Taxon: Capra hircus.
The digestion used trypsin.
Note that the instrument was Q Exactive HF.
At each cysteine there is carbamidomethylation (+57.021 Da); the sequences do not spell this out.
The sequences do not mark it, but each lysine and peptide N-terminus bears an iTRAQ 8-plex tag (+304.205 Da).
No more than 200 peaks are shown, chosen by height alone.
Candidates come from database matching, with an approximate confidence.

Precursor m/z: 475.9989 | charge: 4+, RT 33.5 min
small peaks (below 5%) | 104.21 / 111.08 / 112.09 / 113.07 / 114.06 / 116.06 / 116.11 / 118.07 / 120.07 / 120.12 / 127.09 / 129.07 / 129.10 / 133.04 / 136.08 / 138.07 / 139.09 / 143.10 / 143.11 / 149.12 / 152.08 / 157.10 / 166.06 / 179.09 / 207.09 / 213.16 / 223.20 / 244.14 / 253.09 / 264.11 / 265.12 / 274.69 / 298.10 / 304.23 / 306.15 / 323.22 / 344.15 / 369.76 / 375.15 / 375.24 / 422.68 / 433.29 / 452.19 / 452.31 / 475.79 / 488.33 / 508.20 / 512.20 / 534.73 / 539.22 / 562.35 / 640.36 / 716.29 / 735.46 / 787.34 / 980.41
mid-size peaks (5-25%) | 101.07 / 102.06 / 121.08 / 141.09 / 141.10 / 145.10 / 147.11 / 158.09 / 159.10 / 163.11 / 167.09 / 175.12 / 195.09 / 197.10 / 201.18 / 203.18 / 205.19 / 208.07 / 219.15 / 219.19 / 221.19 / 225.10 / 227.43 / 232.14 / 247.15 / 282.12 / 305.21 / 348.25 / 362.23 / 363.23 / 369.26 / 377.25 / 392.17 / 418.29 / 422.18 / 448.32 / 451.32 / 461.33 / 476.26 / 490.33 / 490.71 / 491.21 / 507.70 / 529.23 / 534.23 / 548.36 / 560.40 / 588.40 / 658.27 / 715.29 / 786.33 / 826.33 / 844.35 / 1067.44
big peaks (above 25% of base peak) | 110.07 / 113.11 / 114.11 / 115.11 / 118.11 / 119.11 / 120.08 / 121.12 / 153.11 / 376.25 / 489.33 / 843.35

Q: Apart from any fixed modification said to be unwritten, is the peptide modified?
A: Negative.

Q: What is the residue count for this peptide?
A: 15 residues in total.

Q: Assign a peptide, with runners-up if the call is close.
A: ALVFVSHGAGEHCGR
Match confidence: very high

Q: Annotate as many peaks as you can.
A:
* 101.07 = internal-GA-CO
* 102.06 = Imm-E
* 110.07 = Imm-H
* 111.08 = Imm-H 13C
* 112.09 = Imm-R-NH3
* 113.11 = reporter
* 114.11 = reporter
* 115.11 = reporter
* 116.11 = reporter
* 118.11 = reporter
* 119.11 = reporter
* 120.12 = reporter
* 121.12 = reporter
* 129.07 = internal-GA
* 133.04 = Imm-C(cam)
* 158.09 = y1-NH3
* 167.09 = internal-HG-CO
* 175.12 = y1
* 195.09 = internal-HG
* 197.10 = internal-SH-CO
* 207.09 = internal-SH-H2O
* 213.16 = internal-LV
* 219.15 = internal-VF-CO
* 225.10 = internal-SH
* 232.14 = y2
* 247.15 = internal-VF
* 264.11 = internal-SHG-H2O
* 265.12 = y4^2
* 282.12 = internal-SHG
* 298.10 = internal-HC
* 348.25 = a1
* 375.15 = y3-NH3
* 376.25 = b1
* 377.25 = b1 13C
* 392.17 = y3
* 422.18 = y8^2
* 422.68 = y8^2 13C
* 461.33 = a2
* 489.33 = b2
* 490.33 = b2 13C
* 490.71 = y9^2
* 491.21 = y9^2 13C
* 512.20 = y4-NH3
* 529.23 = y4
* 534.23 = y10^2
* 534.73 = y10^2 13C
* 560.40 = a3
* 588.40 = b3
* 658.27 = y5
* 715.29 = y6
* 735.46 = b4
* 786.33 = y7
* 787.34 = y7 13C
* 826.33 = y8-NH3
* 843.35 = y8
* 844.35 = y8 13C
* 980.41 = y9
* 1067.44 = y10

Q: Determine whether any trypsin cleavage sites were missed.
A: No missed sites.

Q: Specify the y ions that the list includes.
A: y1, y2, y3, y4, y5, y6, y7, y8, y9 and y10.

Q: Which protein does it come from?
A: Monoglyceride lipase (A0A8C2S5G2), residues 53 to 67 (not unique: other genes encoding it, 6).

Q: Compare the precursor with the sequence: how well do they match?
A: Error -0.8 ppm vs. calculated m/z 475.9993.